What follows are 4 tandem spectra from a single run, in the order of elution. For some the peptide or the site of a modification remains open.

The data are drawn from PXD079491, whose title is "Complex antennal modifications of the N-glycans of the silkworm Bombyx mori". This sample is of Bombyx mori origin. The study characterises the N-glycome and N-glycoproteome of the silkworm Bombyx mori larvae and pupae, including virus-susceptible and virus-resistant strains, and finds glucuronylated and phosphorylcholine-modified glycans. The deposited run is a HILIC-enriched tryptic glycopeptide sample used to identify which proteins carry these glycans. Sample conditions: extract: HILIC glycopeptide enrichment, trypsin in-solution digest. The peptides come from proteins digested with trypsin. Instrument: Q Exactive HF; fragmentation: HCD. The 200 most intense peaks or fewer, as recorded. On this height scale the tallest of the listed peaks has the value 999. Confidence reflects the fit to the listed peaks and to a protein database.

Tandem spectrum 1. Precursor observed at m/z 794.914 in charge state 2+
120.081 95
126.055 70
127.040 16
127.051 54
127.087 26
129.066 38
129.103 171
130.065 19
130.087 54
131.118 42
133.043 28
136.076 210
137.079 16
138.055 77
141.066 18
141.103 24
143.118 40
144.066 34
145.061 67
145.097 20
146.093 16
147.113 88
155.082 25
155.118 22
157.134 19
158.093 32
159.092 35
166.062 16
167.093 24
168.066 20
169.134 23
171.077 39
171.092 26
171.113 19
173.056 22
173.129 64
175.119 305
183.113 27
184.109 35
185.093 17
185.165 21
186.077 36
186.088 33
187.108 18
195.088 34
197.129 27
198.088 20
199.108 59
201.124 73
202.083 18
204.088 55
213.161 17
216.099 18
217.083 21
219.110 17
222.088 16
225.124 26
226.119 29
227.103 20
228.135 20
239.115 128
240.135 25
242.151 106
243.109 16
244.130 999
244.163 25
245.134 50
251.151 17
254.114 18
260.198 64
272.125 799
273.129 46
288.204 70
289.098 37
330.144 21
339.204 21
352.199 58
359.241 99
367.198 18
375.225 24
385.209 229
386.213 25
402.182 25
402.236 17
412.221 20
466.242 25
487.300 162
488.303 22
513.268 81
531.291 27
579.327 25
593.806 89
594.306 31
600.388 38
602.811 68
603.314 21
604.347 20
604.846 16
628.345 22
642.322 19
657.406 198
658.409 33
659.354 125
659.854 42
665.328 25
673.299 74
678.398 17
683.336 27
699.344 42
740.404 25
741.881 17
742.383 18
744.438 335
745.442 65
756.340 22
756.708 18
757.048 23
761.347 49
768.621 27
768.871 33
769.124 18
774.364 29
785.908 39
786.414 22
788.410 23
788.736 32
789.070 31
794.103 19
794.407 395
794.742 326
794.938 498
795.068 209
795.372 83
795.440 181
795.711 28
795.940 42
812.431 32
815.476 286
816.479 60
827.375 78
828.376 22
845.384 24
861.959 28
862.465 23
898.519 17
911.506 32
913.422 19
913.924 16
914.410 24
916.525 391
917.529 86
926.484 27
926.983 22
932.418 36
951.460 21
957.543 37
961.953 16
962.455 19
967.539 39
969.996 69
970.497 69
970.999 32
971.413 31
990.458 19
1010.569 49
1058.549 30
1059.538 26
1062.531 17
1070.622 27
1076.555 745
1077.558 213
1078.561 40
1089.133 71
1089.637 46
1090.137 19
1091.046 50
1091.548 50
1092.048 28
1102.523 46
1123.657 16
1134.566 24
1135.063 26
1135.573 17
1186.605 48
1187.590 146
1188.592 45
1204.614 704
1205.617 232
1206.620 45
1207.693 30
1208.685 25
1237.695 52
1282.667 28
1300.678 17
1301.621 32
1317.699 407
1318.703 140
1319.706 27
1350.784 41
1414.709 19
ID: (cam)-DVIQC(cam)TASGIQAIR (confidence 0.60) or D(cam)VIQC(cam)TASGIQAIR (confidence 0.10)
Labelled peaks (top candidate):
imm C(cam): 133.043
internal GI-CO: 143.118
a1: 145.061
y1-NH3: 158.093
internal GI: 171.113
b1: 173.056
y1: 175.119
internal VI-CO: 185.165
internal ASG-H2O: 198.088
internal VI: 213.161
internal ASG: 216.099
internal IQ: 242.151
a2: 244.130
a2 M+1: 245.134
b2-H2O: 254.114
b2: 272.125
b2 M+1: 273.129
y2: 288.204
internal QC(cam): 289.098
y3: 359.241
b3-H2O: 367.198
b3: 385.209
b3 M+1: 386.213
internal IQC(cam): 402.182
y4: 487.300
y4 M+1: 488.303
b4: 513.268
y11-H2O^2+: 593.806
y11-H2O^2+ M+1: 594.306
y5: 600.388
y11^2+: 602.811
y11^2+ M+1: 603.314
y6: 657.406
y6 M+1: 658.409
y12^2+: 659.354
y12^2+ M+1: 659.854
b5: 673.299
y7: 744.438
y7 M+1: 745.442
b6-H2O: 756.340
p-H2O^2+: 785.908
p-H2O^2+ M+1: 786.414
y8: 815.476
y8 M+1: 816.479
b7-H2O: 827.375
b7-H2O M+1: 828.376
b7: 845.384
y9-H2O: 898.519
b8-H2O: 914.410
y9: 916.525
y9 M+1: 917.529
b8: 932.418
y10-H2O: 1058.549
y10-NH3: 1059.538
y10: 1076.555
y10 M+1: 1077.558
y10 M+2: 1078.561
b10: 1102.523
y11-H2O: 1186.605
y11-NH3: 1187.590
y11-NH3 M+1: 1188.592
y11: 1204.614
y11 M+1: 1205.617
y11 M+2: 1206.620
y12-NH3: 1300.678
b12: 1301.621
y12: 1317.699
y12 M+1: 1318.703
y12 M+2: 1319.706
b13: 1414.709

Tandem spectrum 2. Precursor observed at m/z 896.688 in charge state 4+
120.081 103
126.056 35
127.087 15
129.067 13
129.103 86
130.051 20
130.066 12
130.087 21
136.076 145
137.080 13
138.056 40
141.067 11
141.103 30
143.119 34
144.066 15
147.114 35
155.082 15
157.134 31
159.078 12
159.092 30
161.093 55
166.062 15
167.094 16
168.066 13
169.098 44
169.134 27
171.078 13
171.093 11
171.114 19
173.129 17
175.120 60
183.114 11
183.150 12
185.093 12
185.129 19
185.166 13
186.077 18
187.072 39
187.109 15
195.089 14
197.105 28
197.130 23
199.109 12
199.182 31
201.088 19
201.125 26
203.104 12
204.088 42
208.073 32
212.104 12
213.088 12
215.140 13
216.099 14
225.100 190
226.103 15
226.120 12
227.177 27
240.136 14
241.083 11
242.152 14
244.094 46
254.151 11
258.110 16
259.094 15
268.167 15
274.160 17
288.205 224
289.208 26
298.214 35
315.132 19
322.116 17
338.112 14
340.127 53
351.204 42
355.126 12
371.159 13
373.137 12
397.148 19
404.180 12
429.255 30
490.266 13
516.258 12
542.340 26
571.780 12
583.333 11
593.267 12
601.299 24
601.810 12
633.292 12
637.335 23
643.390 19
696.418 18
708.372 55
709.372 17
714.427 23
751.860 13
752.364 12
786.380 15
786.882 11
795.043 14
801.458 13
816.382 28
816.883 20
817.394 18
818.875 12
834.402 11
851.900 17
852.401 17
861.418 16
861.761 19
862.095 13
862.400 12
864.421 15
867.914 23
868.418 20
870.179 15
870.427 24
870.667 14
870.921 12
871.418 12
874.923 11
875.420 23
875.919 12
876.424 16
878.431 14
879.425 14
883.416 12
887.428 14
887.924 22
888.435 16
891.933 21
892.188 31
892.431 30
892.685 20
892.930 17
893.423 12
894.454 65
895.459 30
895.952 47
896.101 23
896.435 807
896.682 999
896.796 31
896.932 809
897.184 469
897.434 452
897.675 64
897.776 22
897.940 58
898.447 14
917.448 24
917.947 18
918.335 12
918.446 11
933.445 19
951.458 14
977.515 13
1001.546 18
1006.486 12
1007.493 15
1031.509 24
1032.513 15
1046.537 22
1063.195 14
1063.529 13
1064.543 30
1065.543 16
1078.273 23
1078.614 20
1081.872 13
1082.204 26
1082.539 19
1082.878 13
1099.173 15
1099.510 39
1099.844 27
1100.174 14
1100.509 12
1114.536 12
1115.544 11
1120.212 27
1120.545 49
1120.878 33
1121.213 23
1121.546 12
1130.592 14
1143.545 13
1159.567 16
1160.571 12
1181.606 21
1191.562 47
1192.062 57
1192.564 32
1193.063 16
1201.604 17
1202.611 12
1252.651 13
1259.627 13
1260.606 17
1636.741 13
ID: SHDGPVTGLSLHPTGDYVLSTSSDQHWAFSDIR selected as M+1 (confidence 0.99)
Protein's organism: Bombyx mori
Labelled peaks:
imm F: 120.081
internal GP-CO: 127.087
imm Y: 136.076
imm Y M+1: 137.080
internal TG-H2O: 141.067
internal GL-CO: 143.119
internal GP: 155.082
internal TG: 159.078
imm W: 159.092
internal PV-CO: 169.134
internal GL: 171.114
internal VT-CO: 173.129
y1: 175.120
internal VT-H2O: 183.114
a2: 197.105
internal PV: 197.130
internal PT: 199.109
internal VT: 201.125
internal DQ-CO: 216.099
b2: 225.100
b2 M+1: 226.103
internal DQ: 244.094
internal GPV: 254.151
y2: 288.205
y2 M+1: 289.208
b3-H2O: 322.116
b3: 340.127
internal PTGD: 371.159
b4: 397.148
y4: 490.266
y8^2+: 516.258
y9-NH3^2+: 571.780
b6: 593.267
b12^2+: 601.299
internal PTGDYV: 633.292
y5: 637.335
y6: 708.372
y6 M+1: 709.372
b16^2+: 786.380
b16^2+ M+1: 786.882
y14^2+: 818.875
b9: 864.421
b17^2+: 867.914
b17^2+ M+1: 868.418
y15^2+: 875.420
y15^2+ M+1: 875.919
y15^2+ M+2: 876.424
p-H2O^4+: 891.933
p-H2O^4+ M+1: 892.188
p-H2O^4+ M+2: 892.431
p-H2O^4+ M+3: 892.685
y7: 894.454
y7 M+1: 895.459
p^4+: 896.435
p^4+ M+1: 896.682
p^4+ M+2: 896.932
p^4+ M+3: 897.184
b18^2+: 917.448
b18^2+ M+1: 917.947
b18^2+ M+2: 918.446
b10-H2O: 933.445
b10: 951.458
y17^2+: 1006.486
y8: 1031.509
y8 M+1: 1032.513
b11-H2O: 1046.537
b11: 1064.543
b11 M+1: 1065.543
y30^3+: 1081.872
y30^3+ M+1: 1082.204
y30^3+ M+2: 1082.539
y30^3+ M+3: 1082.878
b31^3+: 1099.173
b31^3+ M+1: 1099.510
b31^3+ M+2: 1099.844
b31^3+ M+3: 1100.174
y31^3+: 1120.212
y31^3+ M+1: 1120.545
y31^3+ M+2: 1120.878
y31^3+ M+3: 1121.213
y9: 1159.567
y9 M+1: 1160.571
y21^2+: 1191.562
y21^2+ M+1: 1192.062
y21^2+ M+2: 1192.564
y21^2+ M+3: 1193.063
b12: 1201.604
b12 M+1: 1202.611
y14: 1636.741

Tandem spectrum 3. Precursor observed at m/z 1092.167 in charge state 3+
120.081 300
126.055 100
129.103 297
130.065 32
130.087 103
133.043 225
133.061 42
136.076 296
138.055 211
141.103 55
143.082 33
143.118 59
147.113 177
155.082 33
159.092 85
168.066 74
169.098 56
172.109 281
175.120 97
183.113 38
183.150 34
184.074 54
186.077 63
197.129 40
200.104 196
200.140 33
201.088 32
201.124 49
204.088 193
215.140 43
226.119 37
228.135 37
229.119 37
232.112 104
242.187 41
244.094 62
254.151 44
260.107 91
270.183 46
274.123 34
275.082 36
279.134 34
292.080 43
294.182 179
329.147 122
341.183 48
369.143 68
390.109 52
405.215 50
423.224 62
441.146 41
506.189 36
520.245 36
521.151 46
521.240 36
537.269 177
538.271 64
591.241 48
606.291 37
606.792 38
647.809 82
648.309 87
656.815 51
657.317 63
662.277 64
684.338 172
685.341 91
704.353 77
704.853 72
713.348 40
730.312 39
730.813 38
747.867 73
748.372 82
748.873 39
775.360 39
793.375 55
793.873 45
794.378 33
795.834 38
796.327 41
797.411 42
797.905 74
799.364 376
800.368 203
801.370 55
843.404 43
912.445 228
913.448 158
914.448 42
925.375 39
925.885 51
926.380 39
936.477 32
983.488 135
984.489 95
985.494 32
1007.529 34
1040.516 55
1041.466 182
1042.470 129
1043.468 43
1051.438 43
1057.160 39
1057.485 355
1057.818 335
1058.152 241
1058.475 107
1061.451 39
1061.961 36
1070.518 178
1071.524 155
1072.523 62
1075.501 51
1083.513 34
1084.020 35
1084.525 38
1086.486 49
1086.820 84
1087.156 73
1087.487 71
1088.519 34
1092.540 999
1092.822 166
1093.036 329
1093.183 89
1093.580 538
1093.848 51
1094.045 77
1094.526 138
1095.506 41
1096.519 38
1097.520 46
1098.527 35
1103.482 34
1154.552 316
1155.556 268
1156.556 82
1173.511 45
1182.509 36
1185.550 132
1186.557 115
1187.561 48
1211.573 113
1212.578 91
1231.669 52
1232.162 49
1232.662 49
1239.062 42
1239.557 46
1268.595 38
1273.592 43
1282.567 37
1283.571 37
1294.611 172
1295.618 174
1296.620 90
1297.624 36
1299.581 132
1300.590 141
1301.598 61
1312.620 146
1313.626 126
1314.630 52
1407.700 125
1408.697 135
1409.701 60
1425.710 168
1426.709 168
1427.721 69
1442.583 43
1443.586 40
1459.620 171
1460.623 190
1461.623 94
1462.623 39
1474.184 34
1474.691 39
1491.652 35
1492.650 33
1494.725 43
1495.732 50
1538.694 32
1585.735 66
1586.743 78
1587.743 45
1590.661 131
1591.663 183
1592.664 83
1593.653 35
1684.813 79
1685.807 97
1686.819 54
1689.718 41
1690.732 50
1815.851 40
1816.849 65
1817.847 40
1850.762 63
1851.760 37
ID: (cam)-AAEFDALHEIGTIC(cam)VMC(cam)NDSAIDFNEFK (confidence 0.40)
Labelled peaks:
imm F: 120.081
y1-H2O: 129.103
y1-NH3: 130.087
imm C(cam): 133.043
y1: 147.113
a2: 172.109
internal TI-H2O: 197.129
b2: 200.104
internal AE: 201.088
internal ID-CO: 201.124
internal TI: 215.140
internal ID: 229.119
internal C(cam)V-CO: 232.112
internal NE: 244.094
internal C(cam)V: 260.107
internal IC(cam): 274.123
internal C(cam)N: 275.082
internal MC(cam): 292.080
y2: 294.182
b3: 329.147
internal C(cam)ND: 390.109
y3-H2O: 405.215
y3: 423.224
internal DFNE: 506.189
y4-NH3: 520.245
internal MC(cam)ND: 521.151
b9^2+: 521.240
y4: 537.269
y4 M+1: 538.271
b5: 591.241
b11^2+: 606.291
b11^2+ M+1: 606.792
b12-H2O^2+: 647.809
b12-H2O^2+ M+1: 648.309
b12^2+: 656.815
b12^2+ M+1: 657.317
b6: 662.277
y5: 684.338
y5 M+1: 685.341
b13-H2O^2+: 704.353
b13-H2O^2+ M+1: 704.853
y12^2+: 730.312
y12^2+ M+1: 730.813
b7: 775.360
b14^2+: 793.375
b14^2+ M+1: 793.873
b14^2+ M+2: 794.378
y13^2+: 795.834
y6: 799.364
y6 M+1: 800.368
y6 M+2: 801.370
y7: 912.445
y7 M+1: 913.448
y7 M+2: 914.448
y8: 983.488
y8 M+1: 984.489
y8 M+2: 985.494
b9: 1041.466
b9 M+1: 1042.470
b9 M+2: 1043.468
y9: 1070.518
y9 M+1: 1071.524
y9 M+2: 1072.523
p-NH3^3+: 1086.486
p-NH3^3+ M+1: 1086.820
p-NH3^3+ M+2: 1087.156
p-NH3^3+ M+3: 1087.487
b10: 1154.552
b10 M+1: 1155.556
b10 M+2: 1156.556
y10: 1185.550
y10 M+1: 1186.557
y10 M+2: 1187.561
b11: 1211.573
b11 M+1: 1212.578
y11-NH3: 1282.567
y11-NH3 M+1: 1283.571
b12-H2O: 1294.611
b12-H2O M+1: 1295.618
b12-H2O M+2: 1296.620
b12-H2O M+3: 1297.624
y11: 1299.581
y11 M+1: 1300.590
y11 M+2: 1301.598
b12: 1312.620
b12 M+1: 1313.626
b12 M+2: 1314.630
b13-H2O: 1407.700
b13-H2O M+1: 1408.697
b13-H2O M+2: 1409.701
b13: 1425.710
b13 M+1: 1426.709
b13 M+2: 1427.721
y12-NH3: 1442.583
y12-NH3 M+1: 1443.586
y12: 1459.620
y12 M+1: 1460.623
y12 M+2: 1461.623
y12 M+3: 1462.623
b14: 1585.735
b14 M+1: 1586.743
b14 M+2: 1587.743
y13: 1590.661
y13 M+1: 1591.663
y13 M+2: 1592.664
b15: 1684.813
b15 M+1: 1685.807
b15 M+2: 1686.819
y14: 1689.718
y14 M+1: 1690.732
b16: 1815.851
b16 M+1: 1816.849
b16 M+2: 1817.847

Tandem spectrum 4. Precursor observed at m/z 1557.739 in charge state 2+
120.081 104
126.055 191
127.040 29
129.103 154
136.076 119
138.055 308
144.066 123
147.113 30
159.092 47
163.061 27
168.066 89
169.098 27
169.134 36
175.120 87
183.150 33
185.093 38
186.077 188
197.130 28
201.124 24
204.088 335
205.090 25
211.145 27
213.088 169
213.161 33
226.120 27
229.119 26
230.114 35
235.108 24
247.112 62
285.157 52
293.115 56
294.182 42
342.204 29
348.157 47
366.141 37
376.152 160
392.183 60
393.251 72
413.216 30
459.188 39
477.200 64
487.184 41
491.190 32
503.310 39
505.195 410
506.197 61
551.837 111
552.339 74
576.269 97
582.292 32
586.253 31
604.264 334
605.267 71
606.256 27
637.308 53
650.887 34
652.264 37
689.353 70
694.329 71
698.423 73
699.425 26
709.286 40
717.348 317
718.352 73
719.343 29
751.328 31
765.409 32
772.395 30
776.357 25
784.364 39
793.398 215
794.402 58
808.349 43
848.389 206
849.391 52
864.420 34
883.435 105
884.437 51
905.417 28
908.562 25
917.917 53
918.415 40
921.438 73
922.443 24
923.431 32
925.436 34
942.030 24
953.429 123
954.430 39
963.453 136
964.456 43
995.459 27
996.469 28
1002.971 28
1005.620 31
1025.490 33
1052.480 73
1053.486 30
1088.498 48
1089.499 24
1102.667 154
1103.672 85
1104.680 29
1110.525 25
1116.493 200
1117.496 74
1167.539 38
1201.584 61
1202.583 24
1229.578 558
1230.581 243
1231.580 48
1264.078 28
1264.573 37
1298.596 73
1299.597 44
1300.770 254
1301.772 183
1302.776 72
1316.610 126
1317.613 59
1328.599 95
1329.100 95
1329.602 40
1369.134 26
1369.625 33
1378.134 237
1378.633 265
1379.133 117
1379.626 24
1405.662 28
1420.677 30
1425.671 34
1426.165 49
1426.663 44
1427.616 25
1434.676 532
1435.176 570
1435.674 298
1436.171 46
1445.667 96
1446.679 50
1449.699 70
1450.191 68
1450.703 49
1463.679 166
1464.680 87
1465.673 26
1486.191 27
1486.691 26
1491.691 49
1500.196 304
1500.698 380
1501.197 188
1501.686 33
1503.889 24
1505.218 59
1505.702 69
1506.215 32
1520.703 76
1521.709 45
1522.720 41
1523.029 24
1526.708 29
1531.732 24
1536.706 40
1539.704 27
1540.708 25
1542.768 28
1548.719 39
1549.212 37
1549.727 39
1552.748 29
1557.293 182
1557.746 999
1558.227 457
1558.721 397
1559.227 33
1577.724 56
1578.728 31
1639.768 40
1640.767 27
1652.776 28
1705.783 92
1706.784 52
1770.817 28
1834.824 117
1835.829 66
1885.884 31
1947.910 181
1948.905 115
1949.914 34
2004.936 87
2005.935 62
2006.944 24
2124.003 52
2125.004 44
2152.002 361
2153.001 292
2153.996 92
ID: (cam)-VQQSHGVC(cam)YISFGGQELGFPDYEVLMP (confidence 0.65)
Labelled peaks:
imm F: 120.081
a1: 129.103
imm Y: 136.076
internal PD-CO: 185.093
internal IS: 201.124
internal PD: 213.088
internal VL: 213.161
internal EV: 229.119
internal SF: 235.108
y2: 247.112
b2: 285.157
internal YE: 293.115
internal EVL: 342.204
internal PDY: 376.152
internal YEV: 392.183
b3: 413.216
internal PDYE: 505.195
internal PDYE M+1: 506.197
internal PDYEV: 604.264
internal PDYEV M+1: 605.267
b5: 637.308
b6: 694.329
internal PDYEVL: 717.348
internal PDYEVL M+1: 718.352
a7: 765.409
b7: 793.398
b7 M+1: 794.402
y7-H2O: 848.389
y7-H2O M+1: 849.391
b16^2+: 917.917
b16^2+ M+1: 918.415
a8: 925.436
b8: 953.429
b8 M+1: 954.430
y8: 963.453
y8 M+1: 964.456
b18^2+: 1002.971
a9: 1088.498
a9 M+1: 1089.499
y9: 1110.525
b9: 1116.493
b9 M+1: 1117.496
y10: 1167.539
a10: 1201.584
a10 M+1: 1202.583
b10: 1229.578
b10 M+1: 1230.581
b10 M+2: 1231.580
b22^2+: 1264.078
b22^2+ M+1: 1264.573
b11-H2O: 1298.596
b11-H2O M+1: 1299.597
b11: 1316.610
b11 M+1: 1317.613
b23^2+: 1328.599
b23^2+ M+1: 1329.100
b23^2+ M+2: 1329.602
b24-H2O^2+: 1369.134
b24-H2O^2+ M+1: 1369.625
b24^2+: 1378.134
b24^2+ M+1: 1378.633
b24^2+ M+2: 1379.133
b24^2+ M+3: 1379.626
b25-H2O^2+: 1425.671
b25-H2O^2+ M+1: 1426.165
b25-H2O^2+ M+2: 1426.663
b25^2+: 1434.676
b25^2+ M+1: 1435.176
b25^2+ M+2: 1435.674
b25^2+ M+3: 1436.171
b12-H2O: 1445.667
b12-H2O M+1: 1446.679
b12: 1463.679
b12 M+1: 1464.680
b12 M+2: 1465.673
b26-NH3^2+: 1491.691
b26^2+: 1500.196
b26^2+ M+1: 1500.698
b26^2+ M+2: 1501.197
b26^2+ M+3: 1501.686
b13: 1520.703
b13 M+1: 1521.709
b13 M+2: 1522.720
p-H2O^2+: 1548.719
p-H2O^2+ M+1: 1549.212
a14: 1549.727
b14: 1577.724
b14 M+1: 1578.728
b15: 1705.783
b15 M+1: 1706.784
b16: 1834.824
b16 M+1: 1835.829
y17: 1885.884
b17: 1947.910
b17 M+1: 1948.905
b17 M+2: 1949.914
b18: 2004.936
b18 M+1: 2005.935
b18 M+2: 2006.944
a19: 2124.003
a19 M+1: 2125.004
b19: 2152.002
b19 M+1: 2153.001
b19 M+2: 2153.996